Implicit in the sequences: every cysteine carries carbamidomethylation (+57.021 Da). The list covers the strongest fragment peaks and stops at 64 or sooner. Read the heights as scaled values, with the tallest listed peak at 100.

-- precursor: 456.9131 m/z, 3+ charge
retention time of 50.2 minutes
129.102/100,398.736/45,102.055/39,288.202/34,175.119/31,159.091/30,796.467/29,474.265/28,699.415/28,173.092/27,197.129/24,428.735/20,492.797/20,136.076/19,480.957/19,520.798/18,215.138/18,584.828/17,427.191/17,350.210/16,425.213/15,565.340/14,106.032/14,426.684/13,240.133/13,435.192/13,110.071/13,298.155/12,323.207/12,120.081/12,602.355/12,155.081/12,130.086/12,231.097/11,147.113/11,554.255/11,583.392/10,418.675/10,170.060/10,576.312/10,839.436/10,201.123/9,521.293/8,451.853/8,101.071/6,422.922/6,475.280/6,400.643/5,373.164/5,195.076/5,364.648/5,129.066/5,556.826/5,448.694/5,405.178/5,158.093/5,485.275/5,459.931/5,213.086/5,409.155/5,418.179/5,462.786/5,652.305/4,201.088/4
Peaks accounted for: [(102.06, "a1"), (158.09, "y1-NH3"), (159.09, "imm W"), (175.12, "y1"), (231.10, "a2"), (288.20, "y2"), (323.21, "int(KPP)"), (350.21, "y6++"), (398.74, "y7++"), (462.79, "y8++"), (474.27, "y4"), (602.36, "y5"), (652.31, "b5-H2O"), (699.42, "y6"), (796.47, "y7")]
Call: EEWKPPKGEIR (firm, 99%)
Chemical formula: C62H97N17O18
Precursor mass error: -1.7 ppm
Intensity explained: 34%
Bond coverage: 7 of 10
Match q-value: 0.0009
Residues the ladder does not order: E1-W3, G8-E9

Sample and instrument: Proteins were cut into peptides with trypsin. The measurements were made on Q Exactive.